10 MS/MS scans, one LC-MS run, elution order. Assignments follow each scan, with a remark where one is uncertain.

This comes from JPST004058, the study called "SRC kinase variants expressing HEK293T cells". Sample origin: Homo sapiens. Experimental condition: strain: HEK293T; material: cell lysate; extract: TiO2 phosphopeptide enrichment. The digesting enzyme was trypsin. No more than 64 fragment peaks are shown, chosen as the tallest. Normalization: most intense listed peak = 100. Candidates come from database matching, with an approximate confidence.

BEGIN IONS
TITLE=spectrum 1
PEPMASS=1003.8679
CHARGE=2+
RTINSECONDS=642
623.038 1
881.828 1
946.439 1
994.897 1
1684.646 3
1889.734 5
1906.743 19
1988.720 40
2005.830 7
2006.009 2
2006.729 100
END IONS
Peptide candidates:
1. EDT(ph)DHEEKAS(ph)NEDVTK 0.25
2. EDTDHEEKAS(ph)NEDVT(ph)K 0.20
3. EDT(ph)DHEEKASNEDVT(ph)K 0.15
Same sequence; the site is what is uncertain.
Ion assignments (top candidate): y(14)²⁺ (881.828), parent (2006.729)

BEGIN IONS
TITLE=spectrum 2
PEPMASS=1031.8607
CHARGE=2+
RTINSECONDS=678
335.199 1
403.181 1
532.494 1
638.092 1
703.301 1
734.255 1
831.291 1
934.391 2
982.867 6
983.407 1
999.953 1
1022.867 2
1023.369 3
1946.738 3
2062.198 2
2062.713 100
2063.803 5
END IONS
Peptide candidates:
1. VTSDYHSGSSS(ph)S(ph)DEETSK 0.10
2. VTSDYHSGSS(ph)S(ph)SDEETSK 0.10
3. VTSDYHSGSS(ph)SS(ph)DEETSK 0.10
4. VTSDYHSGSSS(ph)SDEETS(ph)K 0.05
Same sequence; the site is what is uncertain.
Ion assignments (top candidate): y(3) (335.199), b(4) (403.181), b(6) (703.301), b(9) (934.391), parent-H3PO4²⁺ (982.867), parent-H2O²⁺ (1022.867), parent (2062.713), parent-H2O²⁺ 13C (1023.369)

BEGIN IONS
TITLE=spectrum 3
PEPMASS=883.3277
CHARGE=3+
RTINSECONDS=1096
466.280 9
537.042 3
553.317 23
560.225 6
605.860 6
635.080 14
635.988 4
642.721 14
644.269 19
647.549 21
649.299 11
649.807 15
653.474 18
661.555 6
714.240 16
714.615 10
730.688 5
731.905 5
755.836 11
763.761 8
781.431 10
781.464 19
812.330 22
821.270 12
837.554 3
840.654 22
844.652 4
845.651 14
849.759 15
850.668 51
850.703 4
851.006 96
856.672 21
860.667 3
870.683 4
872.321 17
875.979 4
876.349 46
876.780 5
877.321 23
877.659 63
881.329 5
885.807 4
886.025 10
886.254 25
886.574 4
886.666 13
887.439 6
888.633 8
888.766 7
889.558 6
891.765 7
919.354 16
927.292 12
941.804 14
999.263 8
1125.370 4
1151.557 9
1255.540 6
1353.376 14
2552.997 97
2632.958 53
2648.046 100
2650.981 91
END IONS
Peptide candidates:
1. EDRENS(ph)DDT(ph)EEEEEEVSYKR 0.90
Ion assignments: y(3) (466.280), y(4) (553.317), y(6) (781.431), y(10)²⁺ (649.299), y(14)²⁺ (919.354), b(5) (644.269), parent-H3PO4³⁺ (850.668), parent-H2O³⁺ (877.321), parent-NH3³⁺ (877.659), parent-H3PO4³⁺ 13C (851.006)

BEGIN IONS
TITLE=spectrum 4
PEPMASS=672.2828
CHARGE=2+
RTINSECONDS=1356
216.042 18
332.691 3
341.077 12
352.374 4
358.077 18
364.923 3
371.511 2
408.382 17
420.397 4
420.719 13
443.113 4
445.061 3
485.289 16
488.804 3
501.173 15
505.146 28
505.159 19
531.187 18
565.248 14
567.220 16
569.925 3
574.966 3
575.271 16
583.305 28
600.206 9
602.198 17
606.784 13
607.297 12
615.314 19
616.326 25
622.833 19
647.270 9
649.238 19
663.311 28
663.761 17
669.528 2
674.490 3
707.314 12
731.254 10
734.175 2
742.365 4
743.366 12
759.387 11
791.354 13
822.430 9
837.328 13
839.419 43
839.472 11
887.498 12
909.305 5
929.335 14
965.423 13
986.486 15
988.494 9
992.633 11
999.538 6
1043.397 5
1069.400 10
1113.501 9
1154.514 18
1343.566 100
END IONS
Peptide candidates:
1. Y(ph)NFPQMAHQK 0.90
Ion assignments: y(6) (742.365), y(7) (839.419), y(8) (986.486), b(2) (358.077), b(3) (505.146), b(4) (602.198), b(8) (1069.400), a(1) (216.042), parent-NH3²⁺ (663.761), parent (1343.566)

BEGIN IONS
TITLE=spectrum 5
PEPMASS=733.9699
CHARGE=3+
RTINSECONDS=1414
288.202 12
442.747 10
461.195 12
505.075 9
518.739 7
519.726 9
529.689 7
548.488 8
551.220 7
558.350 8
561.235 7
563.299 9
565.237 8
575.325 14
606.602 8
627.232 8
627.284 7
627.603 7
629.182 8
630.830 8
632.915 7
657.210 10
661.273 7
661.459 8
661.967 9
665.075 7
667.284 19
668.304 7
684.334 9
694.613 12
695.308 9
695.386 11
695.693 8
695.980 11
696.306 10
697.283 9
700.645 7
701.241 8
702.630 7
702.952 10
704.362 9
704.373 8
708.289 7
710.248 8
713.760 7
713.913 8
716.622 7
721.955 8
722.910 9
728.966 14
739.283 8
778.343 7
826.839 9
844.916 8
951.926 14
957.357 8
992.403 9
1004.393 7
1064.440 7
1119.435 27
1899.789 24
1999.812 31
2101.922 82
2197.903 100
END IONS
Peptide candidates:
1. AETNS(ph)RVSGVDGY(ph)ETEGIR 0.35
2. AET(ph)NSRVSGVDGY(ph)ETEGIR 0.35
3. AETNSRVS(ph)GVDGY(ph)ETEGIR 0.20
Same sequence; the site is what is uncertain.
Ion assignments (top candidate): y(2) (288.202), y(5) (575.325), y(6) (704.362), y(8) (1004.393), y(9) (1119.435), y(17) (1999.812), b(6) (739.283), y(9)-H2O²⁺ (551.220), b(10)-NH3 (1064.440)

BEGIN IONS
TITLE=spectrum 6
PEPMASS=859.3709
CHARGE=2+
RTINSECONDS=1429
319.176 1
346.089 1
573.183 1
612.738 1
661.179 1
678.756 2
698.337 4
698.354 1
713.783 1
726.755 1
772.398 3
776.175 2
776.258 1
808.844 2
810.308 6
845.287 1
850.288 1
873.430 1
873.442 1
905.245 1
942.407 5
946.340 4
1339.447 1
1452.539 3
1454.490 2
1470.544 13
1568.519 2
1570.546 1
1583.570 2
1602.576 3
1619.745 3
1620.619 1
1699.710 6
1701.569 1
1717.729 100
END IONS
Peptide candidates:
1. TPMY(ph)GSQTPLQDGSR 0.90
Ion assignments: y(3) (319.176), y(7) (772.398), y(8) (873.442), y(14)²⁺ (808.844), b(4) (573.183), b(7) (845.287), b(8) (946.340), parent (1717.729)

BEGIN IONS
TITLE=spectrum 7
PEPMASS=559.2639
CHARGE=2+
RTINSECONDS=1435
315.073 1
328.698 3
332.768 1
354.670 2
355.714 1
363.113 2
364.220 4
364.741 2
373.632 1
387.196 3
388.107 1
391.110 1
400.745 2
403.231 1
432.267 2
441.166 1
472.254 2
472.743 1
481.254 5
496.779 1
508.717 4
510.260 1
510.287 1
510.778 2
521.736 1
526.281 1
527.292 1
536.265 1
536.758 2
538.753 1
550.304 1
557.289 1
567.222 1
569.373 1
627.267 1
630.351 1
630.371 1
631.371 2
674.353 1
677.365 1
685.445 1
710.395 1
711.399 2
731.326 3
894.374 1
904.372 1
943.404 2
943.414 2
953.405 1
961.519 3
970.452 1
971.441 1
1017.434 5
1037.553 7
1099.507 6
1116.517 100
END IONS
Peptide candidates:
1. FY(ph)ALRPDR 0.90
Ion assignments: y(3) (387.196), y(5)²⁺ (328.698), y(6)²⁺ (364.220), y(7) (970.452), b(2) (391.110), b(5) (731.326), b(7) (943.404), y(4)-NH3 (526.281), y(6)-NH3 (710.395), a(2) (363.113)

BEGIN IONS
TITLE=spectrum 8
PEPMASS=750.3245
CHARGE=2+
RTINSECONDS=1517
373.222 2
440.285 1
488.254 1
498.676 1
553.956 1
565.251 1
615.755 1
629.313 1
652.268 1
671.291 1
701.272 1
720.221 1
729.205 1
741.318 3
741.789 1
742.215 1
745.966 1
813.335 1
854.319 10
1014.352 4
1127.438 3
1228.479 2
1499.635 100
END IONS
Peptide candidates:
1. GTLTLC(cam)PY(ph)HSDR 0.60
2. GTLTLC(cam)PYHS(ph)DR 0.30
Same sequence; the site is what is uncertain.
Ion assignments (top candidate): y(6) (854.319), y(7) (1014.352), y(8) (1127.438), y(9) (1228.479), y(10)²⁺ (671.291), y(7)-H2O²⁺ (498.676), parent-H2O²⁺ (741.318), parent (1499.635)

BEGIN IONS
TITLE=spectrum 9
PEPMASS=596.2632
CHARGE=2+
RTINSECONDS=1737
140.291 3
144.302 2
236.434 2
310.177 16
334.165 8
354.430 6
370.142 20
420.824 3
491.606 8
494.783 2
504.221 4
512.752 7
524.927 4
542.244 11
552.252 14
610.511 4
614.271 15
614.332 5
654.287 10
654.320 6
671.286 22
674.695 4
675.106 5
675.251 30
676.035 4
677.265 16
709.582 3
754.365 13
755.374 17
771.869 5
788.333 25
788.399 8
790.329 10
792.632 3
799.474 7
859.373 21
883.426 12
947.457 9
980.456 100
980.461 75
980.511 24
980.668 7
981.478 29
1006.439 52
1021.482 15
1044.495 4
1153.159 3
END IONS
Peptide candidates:
1. NAFALY(ph)EQR 0.99
Ion assignments: y(4) (675.251), y(5) (788.333), y(6) (859.373), y(7) (1006.439)

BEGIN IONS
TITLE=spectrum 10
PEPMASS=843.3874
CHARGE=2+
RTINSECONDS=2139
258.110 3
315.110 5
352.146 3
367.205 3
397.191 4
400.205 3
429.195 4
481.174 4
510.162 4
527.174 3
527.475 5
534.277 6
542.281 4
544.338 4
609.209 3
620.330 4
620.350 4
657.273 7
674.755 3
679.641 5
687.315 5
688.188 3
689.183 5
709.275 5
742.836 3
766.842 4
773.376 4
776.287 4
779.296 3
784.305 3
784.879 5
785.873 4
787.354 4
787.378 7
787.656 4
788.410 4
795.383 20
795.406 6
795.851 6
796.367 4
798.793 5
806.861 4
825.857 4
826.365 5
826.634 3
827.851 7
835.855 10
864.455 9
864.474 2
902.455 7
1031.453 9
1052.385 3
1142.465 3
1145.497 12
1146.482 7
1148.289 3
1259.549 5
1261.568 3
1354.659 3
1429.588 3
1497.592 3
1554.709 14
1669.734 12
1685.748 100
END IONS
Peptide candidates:
1. GPC(cam)IIY(ph)NEDNGIIK 0.90
Ion assignments: y(5) (544.338), y(7) (788.410), y(8) (902.455), b(3) (315.110), b(6) (784.305), parent (1685.748)